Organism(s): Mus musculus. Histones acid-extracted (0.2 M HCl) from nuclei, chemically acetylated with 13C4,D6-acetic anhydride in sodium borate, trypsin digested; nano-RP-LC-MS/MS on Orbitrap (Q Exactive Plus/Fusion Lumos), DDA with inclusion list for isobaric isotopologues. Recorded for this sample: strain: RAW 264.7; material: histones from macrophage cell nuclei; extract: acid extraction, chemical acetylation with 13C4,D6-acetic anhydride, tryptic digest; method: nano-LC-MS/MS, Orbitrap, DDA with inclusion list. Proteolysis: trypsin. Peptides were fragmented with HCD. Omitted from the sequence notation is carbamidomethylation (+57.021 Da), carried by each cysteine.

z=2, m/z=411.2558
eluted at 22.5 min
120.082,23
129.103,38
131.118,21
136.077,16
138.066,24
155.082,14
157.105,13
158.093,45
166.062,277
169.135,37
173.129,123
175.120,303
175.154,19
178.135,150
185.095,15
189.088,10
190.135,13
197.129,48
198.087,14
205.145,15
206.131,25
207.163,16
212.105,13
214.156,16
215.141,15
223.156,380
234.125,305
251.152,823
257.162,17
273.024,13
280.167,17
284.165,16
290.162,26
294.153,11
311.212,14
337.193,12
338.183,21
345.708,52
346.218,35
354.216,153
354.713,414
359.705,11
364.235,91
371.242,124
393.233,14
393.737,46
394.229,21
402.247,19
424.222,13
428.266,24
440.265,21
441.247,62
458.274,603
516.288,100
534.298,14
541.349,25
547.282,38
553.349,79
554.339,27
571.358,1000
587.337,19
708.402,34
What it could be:
- LHLSPVR: very strong, 98%
Calculated mass: 820.4919 Da | Precursor mass error: +6.2 ppm | Explained intensity: 72% | Bonds covered: 5 of 6 | Neutral mass: 820.497 Da | Residues the ladder does not order: P5-V6
Peak labels:
120.082,23 [unknown]
129.103,38 [unknown]
131.118,21 [unknown]
136.077,16 [unknown]
138.066,24 [unknown]
155.082,14 [unknown]
157.105,13 [unknown]
158.093,45 [y1-NH3+]
166.062,277 [unknown]
169.135,37 [PV-CO internal]
173.129,123 [unknown]
175.120,303 [y1+]
175.154,19 [unknown]
178.135,150 [unknown]
185.095,15 [unknown]
189.088,10 [unknown]
190.135,13 [unknown]
197.129,48 [PV internal]
198.087,14 [unknown]
205.145,15 [unknown]
206.131,25 [unknown]
207.163,16 [unknown]
212.105,13 [unknown]
214.156,16 [unknown]
215.141,15 [unknown]
223.156,380 [a2+]
234.125,305 [unknown]
251.152,823 [b2+]
257.162,17 [y2-NH3+]
273.024,13 [unknown]
280.167,17 [unknown]
284.165,16 [unknown]
290.162,26 [unknown]
294.153,11 [unknown]
311.212,14 [unknown]
337.193,12 [unknown]
338.183,21 [HLS internal]
345.708,52 [y6-H2O++]
346.218,35 [unknown]
354.216,153 [y3-NH3+]
354.713,414 [y6++]
359.705,11 [unknown]
364.235,91 [b3+]
371.242,124 [y3+]
393.233,14 [unknown]
393.737,46 [unknown]
394.229,21 [unknown]
402.247,19 [precursor-H2O++]
424.222,13 [unknown]
428.266,24 [unknown]
440.265,21 [y4-H2O+]
441.247,62 [y4-NH3+]
458.274,603 [y4+]
516.288,100 [unknown]
534.298,14 [unknown]
541.349,25 [unknown]
547.282,38 [unknown]
553.349,79 [y5-H2O+]
554.339,27 [unknown]
571.358,1000 [y5+]
587.337,19 [unknown]
708.402,34 [unknown]